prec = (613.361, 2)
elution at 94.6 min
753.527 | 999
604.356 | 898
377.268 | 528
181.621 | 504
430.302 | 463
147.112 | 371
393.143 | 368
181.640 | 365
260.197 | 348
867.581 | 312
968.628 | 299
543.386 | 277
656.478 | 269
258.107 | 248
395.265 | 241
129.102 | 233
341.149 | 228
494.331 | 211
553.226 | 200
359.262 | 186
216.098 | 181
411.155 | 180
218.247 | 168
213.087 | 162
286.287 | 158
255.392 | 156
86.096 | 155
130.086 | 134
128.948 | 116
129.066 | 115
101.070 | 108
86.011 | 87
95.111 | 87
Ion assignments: {"147.112": "y1", "260.197": "y2", "359.262": "y3", "430.302": "y4", "543.386": "y5", "656.478": "y6", "753.527": "y7", "377.268": "y7++", "867.581": "y8", "968.628": "y9", "258.107": "b2", "129.102": "y1-H2O", "130.086": "y1-NH3", "341.149": "b3-H2O", "553.226": "b5-NH3", "101.070": "a1", "604.356": "prec-H2O++", "216.098": "TN internal", "395.265": "PLLA internal", "494.331": "PLLAV internal", "86.096": "L/I immonium"}
Candidates, best first:
1. QETNPLLAVLK (0.99)
Theoretical neutral mass: 1224.7078 Da | Explained intensity: 74% | Bond coverage: 9 of 10 | Order not fixed by the main ion series: Q1-E2

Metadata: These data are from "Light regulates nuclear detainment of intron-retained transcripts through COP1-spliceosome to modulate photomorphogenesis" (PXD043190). The sample was taken from Arabidopsis thaliana. Sample conditions: genotype: DCS3 overexpression (HA tag); treatment: immunoprecipitation bait DCS3 (HA tag). For digestion, trypsin was used. Fragmentation: HCD; instrument: Orbitrap Fusion.